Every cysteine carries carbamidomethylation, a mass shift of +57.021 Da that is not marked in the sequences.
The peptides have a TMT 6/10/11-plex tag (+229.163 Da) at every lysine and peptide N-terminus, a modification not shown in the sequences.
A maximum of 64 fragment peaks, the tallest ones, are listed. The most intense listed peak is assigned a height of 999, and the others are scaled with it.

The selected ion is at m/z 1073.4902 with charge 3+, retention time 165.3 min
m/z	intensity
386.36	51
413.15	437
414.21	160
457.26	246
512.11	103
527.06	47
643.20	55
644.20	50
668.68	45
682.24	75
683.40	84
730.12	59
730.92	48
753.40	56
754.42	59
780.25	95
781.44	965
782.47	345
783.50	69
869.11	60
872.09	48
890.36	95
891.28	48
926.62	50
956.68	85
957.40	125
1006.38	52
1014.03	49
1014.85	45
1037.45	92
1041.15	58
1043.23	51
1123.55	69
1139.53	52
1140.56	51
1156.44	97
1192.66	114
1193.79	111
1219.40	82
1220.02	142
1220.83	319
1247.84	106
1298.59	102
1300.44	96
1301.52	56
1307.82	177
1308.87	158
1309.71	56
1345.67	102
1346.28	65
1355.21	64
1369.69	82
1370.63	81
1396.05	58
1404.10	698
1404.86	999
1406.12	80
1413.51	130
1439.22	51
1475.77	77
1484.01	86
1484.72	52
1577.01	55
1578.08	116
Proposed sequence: GVAPQVPQWDPTACIACTFCSMVCPH (0.99)
Formula: C136[13C]4H213N36[15N]O40S5 | Calculated mass: 3217.4479 Da | Bond coverage: 16 of 25 | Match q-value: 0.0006 | Cleavage: one end was not made by the enzyme
Matched peaks:
mz,ion
413.15,y3
512.11,y4
643.20,y5
890.36,y7
1037.45,y8
1298.59,y10
1369.69,y11
956.68,y16^2
1014.03,y17^2
1219.40,y20^2
386.36,b2
457.26,b3
781.44,b6
1192.66,b9
1307.82,b10
1404.86,b11
869.11,b14^2
1041.15,b17^2
1404.10,b23^2
1484.01,b24^2
414.21,y3+i
782.47,b6+i
891.28,y7+i
1308.87,b10+i
1370.63,y11+i

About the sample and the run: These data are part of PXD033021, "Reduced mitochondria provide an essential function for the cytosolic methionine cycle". Source species: Paratrimastix pyriformis. Experimental condition: material: cells; tmt channels: differential centrifugation subcellular fractions (LOPIT). Enzyme used for proteolysis: trypsin. Which instrument and fragmentation? Orbitrap Fusion and CID. Fragments were measured at unit resolution, so match them within 0.5 m/z.